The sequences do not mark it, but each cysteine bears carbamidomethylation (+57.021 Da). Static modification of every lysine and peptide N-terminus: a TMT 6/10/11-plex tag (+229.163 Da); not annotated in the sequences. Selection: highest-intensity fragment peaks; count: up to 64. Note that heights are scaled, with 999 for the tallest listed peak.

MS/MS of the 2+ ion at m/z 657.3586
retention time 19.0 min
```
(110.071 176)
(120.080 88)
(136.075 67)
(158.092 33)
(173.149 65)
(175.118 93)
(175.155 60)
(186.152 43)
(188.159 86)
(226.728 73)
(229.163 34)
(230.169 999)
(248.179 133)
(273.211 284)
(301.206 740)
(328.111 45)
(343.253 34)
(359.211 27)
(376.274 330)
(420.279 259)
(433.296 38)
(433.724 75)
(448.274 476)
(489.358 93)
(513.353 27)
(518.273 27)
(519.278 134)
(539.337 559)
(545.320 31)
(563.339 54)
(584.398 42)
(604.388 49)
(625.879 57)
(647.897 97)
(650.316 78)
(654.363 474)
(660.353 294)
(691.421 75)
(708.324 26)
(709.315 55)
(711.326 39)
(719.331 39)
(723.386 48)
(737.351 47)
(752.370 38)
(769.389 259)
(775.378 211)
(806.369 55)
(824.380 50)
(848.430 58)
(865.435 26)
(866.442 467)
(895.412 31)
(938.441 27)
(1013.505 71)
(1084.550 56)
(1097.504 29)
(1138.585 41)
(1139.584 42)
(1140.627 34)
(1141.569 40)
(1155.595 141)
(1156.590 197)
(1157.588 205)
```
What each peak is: [(376.274, "y1 +K"), (539.337, "y2 +Y"), (654.363, "y3 +D"), (769.389, "y4 +N[Deamidated]"), (866.442, "y5 +P"), (433.724, "y5²⁺"), (1013.505, "y6 +F"), (301.206, "b1 +A"), (448.274, "b2 +F"), (660.353, "b4 +PN[Deamidated]"), (775.378, "b5 +D"), (938.441, "b6 +Y"), (848.430, "y5-H2O"), (273.211, "a1"), (420.279, "a2"), (328.111, "int(PN[Deamidated]D)"), (120.080, "immonium F"), (136.075, "immonium Y"), (230.169, "tag ion")]
First choice: AFPN[Deamidated]DYK (very high)
Modified residues: deamidation on N4 | Monoisotopic mass: 1312.7069 Da | Matched intensity: 67% | Bonds covered: 6 of 6 | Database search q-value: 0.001 | Precursor neutral mass: 1312.703 Da | Stretches of unproven order: none

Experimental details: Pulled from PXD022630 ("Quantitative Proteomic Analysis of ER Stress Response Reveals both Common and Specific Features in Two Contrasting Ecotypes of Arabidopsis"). Organism: Arabidopsis thaliana. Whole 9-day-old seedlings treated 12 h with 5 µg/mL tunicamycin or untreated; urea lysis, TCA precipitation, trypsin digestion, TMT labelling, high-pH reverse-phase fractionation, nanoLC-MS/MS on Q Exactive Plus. Recorded for this sample: material: whole seedlings. Enzymatic digestion was performed using trypsin. Fragmentation was carried out by HCD.